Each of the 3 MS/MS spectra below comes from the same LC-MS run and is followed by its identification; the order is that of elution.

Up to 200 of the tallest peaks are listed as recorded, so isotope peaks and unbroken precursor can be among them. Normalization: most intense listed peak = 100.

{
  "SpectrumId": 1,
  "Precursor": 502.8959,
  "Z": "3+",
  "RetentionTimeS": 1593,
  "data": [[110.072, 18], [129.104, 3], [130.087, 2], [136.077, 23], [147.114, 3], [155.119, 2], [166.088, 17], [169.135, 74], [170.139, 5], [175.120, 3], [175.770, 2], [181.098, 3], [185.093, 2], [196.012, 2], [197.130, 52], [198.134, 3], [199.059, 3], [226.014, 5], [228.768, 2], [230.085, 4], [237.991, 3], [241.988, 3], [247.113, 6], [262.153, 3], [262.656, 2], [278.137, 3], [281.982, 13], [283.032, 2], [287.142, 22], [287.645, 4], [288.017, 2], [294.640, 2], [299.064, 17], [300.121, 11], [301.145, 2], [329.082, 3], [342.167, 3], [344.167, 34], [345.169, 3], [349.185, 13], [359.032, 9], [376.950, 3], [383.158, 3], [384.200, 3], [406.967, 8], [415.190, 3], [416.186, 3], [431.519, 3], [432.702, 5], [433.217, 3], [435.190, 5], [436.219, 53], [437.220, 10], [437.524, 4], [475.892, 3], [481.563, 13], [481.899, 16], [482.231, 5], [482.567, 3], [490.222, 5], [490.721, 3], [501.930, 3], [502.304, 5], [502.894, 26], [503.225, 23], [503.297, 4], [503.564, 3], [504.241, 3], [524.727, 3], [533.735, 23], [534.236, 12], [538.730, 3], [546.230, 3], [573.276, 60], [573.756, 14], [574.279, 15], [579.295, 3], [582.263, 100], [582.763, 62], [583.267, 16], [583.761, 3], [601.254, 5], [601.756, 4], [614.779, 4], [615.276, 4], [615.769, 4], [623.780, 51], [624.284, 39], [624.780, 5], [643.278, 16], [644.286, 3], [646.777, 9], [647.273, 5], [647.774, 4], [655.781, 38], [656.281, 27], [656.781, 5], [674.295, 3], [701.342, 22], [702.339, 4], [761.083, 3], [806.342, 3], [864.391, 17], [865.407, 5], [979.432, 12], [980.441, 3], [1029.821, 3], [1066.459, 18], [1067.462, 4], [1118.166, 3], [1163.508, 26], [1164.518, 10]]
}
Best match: PVM(+15.99)PSDYQHSSSR 0.99
Order not fixed by the main ion series: P1-V2
Ion assignments: 175.120 = y1, 262.153 = y2, 349.185 = y3, 436.219 = y4, 573.276 = y5, 287.142 = y5^2+, 701.342 = y6, 864.391 = y7, 432.702 = y7^2+, 979.432 = y8, 490.222 = y8^2+, 1066.459 = y9, 533.735 = y9^2+, 1163.508 = y10, 582.263 = y10^2+, 655.781 = y11^2+, 437.524 = y11^3+, 197.130 = b2, 344.167 = b3, 643.278 = b6, 806.342 = b7, 166.088 = y3-18^2+, 278.137 = y5-18^2+, 342.167 = y6-18^2+, 524.727 = y9-18^2+, 573.756 = y10-17^2+, 623.780 = y11-64^2+, 646.777 = y11-18^2+, 169.135 = a2, 481.563 = parent-64^3+, 502.894 = parent^3+, 185.093 = PS internal, 247.113 = VM(+15.99) internal, 300.121 = PSD internal, 110.072 = imm H, 136.077 = imm Y, 170.139 = a2 isotope, 198.134 = b2 isotope, 287.645 = y5^2+ isotope, 345.169 = b3 isotope, 437.220 = y4 isotope, 481.899 = parent-64^3+ isotope, 482.231 = parent-64^3+ 2nd isotope, 482.567 = parent-64^3+ 3rd isotope, 490.721 = y8^2+ isotope, 503.225 = parent^3+ isotope, 503.564 = parent^3+ 2nd isotope, 534.236 = y9^2+ isotope, 574.279 = y5 isotope, 582.763 = y10^2+ isotope, 583.267 = y10^2+ 2nd isotope, 624.284 = y11-64^2+ isotope, 624.780 = y11-64^2+ 2nd isotope, 644.286 = b6 isotope, 656.281 = y11^2+ isotope, 656.781 = y11^2+ 2nd isotope, 980.441 = y8 isotope, 1067.462 = y9 isotope, 1164.518 = y10 isotope

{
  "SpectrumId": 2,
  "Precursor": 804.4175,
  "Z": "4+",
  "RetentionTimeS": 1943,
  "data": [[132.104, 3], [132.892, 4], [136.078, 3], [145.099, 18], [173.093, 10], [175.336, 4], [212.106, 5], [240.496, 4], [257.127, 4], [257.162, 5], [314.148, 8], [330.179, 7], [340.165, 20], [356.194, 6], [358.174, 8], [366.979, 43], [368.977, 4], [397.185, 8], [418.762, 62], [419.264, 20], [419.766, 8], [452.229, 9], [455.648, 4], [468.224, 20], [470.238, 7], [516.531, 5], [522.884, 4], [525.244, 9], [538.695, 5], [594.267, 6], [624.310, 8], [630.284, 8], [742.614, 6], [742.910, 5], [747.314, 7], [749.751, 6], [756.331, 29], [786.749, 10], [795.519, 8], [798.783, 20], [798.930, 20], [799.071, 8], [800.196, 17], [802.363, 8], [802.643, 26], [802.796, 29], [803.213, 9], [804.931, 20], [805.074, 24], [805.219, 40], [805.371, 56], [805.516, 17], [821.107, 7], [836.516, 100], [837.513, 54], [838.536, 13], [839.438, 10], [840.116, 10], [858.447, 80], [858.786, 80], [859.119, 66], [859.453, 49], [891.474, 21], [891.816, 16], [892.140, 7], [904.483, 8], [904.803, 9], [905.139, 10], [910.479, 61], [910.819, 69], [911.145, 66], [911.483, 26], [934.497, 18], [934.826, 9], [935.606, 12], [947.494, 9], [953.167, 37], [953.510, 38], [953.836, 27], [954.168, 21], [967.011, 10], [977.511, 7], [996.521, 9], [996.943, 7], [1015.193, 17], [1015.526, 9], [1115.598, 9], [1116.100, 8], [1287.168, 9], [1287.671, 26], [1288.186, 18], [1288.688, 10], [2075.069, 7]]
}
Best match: TAGGAGAGVGGTGAGLQHSQDSSLNQVPPNKKPR 0.90
Order not fixed by the main ion series: T1-A2, G3-A5, G6-A7, G11-T12, G13-A14, G15-V27, P28-R34
Ion assignments: 836.516 = y7, 418.762 = y7^2+, 1115.598 = y20^2+, 786.749 = y22^3+, 839.438 = y24^3+, 1287.168 = y25^2+, 858.447 = y25^3+, 891.474 = y26^3+, 910.479 = y27^3+, 953.167 = y29^3+, 173.093 = b2, 358.174 = b5, 212.106 = b3-18, 340.165 = b5-18, 397.185 = b6-18, 468.224 = b7-18, 525.244 = b8-18, 624.310 = b9-18, 145.099 = a2, 330.179 = a5, 257.127 = AGGA internal, 356.194 = LNQ internal, 419.264 = y7^2+ isotope, 419.766 = y7^2+ 2nd isotope, 837.513 = y7 isotope, 858.786 = y25^3+ isotope, 859.119 = y25^3+ 2nd isotope, 859.453 = y25^3+ 3rd isotope, 891.816 = y26^3+ isotope, 910.819 = y27^3+ isotope, 911.145 = y27^3+ 2nd isotope, 911.483 = y27^3+ 3rd isotope, 953.510 = y29^3+ isotope, 1116.100 = y20^2+ isotope, 1287.671 = y25^2+ isotope

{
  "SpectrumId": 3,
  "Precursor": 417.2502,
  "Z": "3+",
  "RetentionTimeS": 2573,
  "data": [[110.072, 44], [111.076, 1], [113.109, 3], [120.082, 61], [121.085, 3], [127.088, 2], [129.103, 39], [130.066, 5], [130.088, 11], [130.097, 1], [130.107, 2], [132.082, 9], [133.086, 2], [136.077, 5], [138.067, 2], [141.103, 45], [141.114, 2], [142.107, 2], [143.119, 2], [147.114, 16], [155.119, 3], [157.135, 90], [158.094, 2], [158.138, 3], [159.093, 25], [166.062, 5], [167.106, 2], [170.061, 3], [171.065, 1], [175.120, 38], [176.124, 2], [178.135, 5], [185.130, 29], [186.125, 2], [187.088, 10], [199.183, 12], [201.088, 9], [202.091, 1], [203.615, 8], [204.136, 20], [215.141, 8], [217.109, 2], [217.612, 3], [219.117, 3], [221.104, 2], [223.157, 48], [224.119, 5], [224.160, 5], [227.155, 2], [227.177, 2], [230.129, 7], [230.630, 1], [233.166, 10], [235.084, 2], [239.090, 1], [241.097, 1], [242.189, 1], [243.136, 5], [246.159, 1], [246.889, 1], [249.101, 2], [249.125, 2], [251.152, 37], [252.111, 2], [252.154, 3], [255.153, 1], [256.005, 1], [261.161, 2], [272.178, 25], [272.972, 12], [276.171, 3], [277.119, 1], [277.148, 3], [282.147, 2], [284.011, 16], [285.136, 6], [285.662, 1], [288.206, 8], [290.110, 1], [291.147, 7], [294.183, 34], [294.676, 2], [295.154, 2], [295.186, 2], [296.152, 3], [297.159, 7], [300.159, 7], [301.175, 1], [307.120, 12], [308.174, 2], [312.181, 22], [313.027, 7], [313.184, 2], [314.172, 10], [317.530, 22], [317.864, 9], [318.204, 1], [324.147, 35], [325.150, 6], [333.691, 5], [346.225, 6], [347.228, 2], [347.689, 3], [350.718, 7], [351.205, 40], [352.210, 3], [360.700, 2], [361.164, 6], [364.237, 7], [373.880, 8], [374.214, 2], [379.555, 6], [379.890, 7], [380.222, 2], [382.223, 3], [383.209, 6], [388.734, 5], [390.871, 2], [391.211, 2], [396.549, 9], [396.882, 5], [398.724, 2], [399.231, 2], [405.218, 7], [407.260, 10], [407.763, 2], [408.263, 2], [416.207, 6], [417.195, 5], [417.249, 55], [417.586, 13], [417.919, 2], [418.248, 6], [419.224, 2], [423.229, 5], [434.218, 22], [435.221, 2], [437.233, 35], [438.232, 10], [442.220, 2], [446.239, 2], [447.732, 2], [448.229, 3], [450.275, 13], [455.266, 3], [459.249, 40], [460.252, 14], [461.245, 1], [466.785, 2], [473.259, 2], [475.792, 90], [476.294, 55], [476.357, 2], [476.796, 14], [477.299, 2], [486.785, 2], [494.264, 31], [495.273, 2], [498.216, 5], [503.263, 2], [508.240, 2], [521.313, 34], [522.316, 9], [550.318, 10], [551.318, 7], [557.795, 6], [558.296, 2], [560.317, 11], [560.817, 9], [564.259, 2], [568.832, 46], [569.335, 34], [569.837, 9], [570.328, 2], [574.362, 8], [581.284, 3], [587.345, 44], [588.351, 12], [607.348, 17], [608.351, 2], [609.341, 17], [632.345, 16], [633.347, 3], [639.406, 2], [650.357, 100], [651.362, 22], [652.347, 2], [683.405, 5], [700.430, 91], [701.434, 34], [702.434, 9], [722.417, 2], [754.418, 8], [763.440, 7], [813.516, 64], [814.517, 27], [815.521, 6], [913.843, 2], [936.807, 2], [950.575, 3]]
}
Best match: LWHIIKFHR 0.99
Order not fixed by the main ion series: none
Ion assignments: 175.120 = y1, 312.181 = y2, 459.249 = y3, 230.129 = y3^2+, 587.345 = y4, 700.430 = y5, 350.718 = y5^2+, 813.516 = y6, 407.260 = y6^2+, 950.575 = y7, 475.792 = y7^2+, 317.530 = y7^3+, 568.832 = y8^2+, 379.555 = y8^3+, 437.233 = b3, 219.117 = b3^2+, 550.318 = b4, 158.094 = y1-17, 295.154 = y2-17, 442.220 = y3-17, 569.335 = y4-18, 285.662 = y4-17^2+, 683.405 = y5-17, 560.317 = y8-17^2+, 419.224 = b3-18, 272.178 = a2, 417.249 = parent^3+, 364.237 = HII internal, 110.072 = imm H, 120.082 = imm F, 159.093 = imm W, 111.076 = imm H isotope, 121.085 = imm F isotope, 176.124 = y1 isotope, 230.630 = y3^2+ isotope, 313.184 = y2 isotope, 317.864 = y7^3+ isotope, 379.890 = y8^3+ isotope, 380.222 = y8^3+ 2nd isotope, 407.763 = y6^2+ isotope, 408.263 = y6^2+ 2nd isotope, 417.586 = parent^3+ isotope, 417.919 = parent^3+ 2nd isotope, 460.252 = y3 isotope, 476.294 = y7^2+ isotope, 476.796 = y7^2+ 2nd isotope, 477.299 = y7^2+ 3rd isotope, 551.318 = b4 isotope, 560.817 = y8-17^2+ isotope, 588.351 = y4 isotope, 701.434 = y5 isotope, 702.434 = y5 2nd isotope, 814.517 = y6 isotope, 815.521 = y6 2nd isotope

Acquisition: Sample organism: Homo sapiens. The fragmentation method was HCD.